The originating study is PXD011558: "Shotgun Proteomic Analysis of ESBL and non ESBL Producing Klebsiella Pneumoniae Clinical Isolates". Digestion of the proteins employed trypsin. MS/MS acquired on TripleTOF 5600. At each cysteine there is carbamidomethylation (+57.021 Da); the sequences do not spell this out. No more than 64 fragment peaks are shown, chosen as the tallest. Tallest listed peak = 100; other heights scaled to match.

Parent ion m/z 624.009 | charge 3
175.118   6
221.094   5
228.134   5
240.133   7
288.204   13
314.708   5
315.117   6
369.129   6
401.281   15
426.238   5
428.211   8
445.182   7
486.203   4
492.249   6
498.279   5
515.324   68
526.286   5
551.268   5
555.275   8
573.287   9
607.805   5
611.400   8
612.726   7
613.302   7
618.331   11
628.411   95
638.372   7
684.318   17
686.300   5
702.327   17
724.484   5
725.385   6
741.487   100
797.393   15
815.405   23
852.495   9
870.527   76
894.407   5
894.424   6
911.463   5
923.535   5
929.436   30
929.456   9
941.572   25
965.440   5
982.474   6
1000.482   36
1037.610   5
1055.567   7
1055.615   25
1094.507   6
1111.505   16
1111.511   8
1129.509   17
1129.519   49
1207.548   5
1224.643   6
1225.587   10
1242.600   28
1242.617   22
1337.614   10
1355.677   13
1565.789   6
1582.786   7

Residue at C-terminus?
R, arginine.

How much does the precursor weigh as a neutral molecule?
Taking the proton mass 1.00728 off the m/z and then multiplying by 3 gives 1869.005 Da.

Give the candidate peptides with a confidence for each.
{"EKSVEELNAELLNLLR": 0.99}

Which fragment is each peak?
175.12,y1
228.13,int. LN
240.13,b2-H2O
288.20,y2
314.71,y5²⁺
401.28,y3
426.24,b4-H2O
428.21,int. ELNA
492.25,b9-NH3²⁺
515.32,y4
555.28,b5-H2O
573.29,b5
611.40,y5-NH3
613.30,b11-NH3²⁺
618.33,precursor-NH3³⁺
628.41,y5
684.32,b6-H2O
702.33,b6
724.48,y6-NH3
741.49,y6
797.39,b7-H2O
815.41,b7
870.53,y7
911.46,b8-H2O
923.54,y8-H2O
929.46,b8
941.57,y8
982.47,b9-H2O
1000.48,b9
1037.61,y9-H2O
1055.62,y9
1111.51,b10-H2O
1129.52,b10
1225.59,b11-NH3
1242.62,b11
1355.68,b12
1565.79,b14-NH3
1582.79,b14

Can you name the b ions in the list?
b5, b6, b7, b8, b9, b10, b11, b12 and b14.